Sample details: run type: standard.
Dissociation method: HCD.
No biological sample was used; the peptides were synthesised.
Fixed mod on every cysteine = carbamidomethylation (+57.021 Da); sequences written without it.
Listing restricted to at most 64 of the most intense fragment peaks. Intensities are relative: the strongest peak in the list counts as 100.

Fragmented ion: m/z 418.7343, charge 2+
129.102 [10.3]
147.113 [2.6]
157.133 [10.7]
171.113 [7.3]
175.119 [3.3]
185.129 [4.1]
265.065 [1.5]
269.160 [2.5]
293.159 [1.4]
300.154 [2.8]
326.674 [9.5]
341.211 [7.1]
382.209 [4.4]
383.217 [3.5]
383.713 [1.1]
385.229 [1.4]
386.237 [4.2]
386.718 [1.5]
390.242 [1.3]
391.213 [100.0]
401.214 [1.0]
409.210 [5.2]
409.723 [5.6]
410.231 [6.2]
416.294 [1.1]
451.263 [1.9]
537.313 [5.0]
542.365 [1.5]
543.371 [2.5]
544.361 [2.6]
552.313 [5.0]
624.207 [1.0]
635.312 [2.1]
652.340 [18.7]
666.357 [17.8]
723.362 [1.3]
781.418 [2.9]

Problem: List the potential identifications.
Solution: AIDFKSR
Confidence: confident

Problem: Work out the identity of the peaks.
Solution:
- y1+, 175.119
- y3+, 390.242
- y4+, 537.313
- y4++, 269.160
- y5+, 652.340
- y5++, 326.674
- y6++, 383.217
- b2+, 185.129
- b3+, 300.154
- y5-NH3+, 635.312
- a2+, 157.133
- prec-H2O++, 409.723

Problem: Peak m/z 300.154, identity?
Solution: m/z: 300.154 | Ion: b3+ | Description: the first 3 residues (AID), charge 1+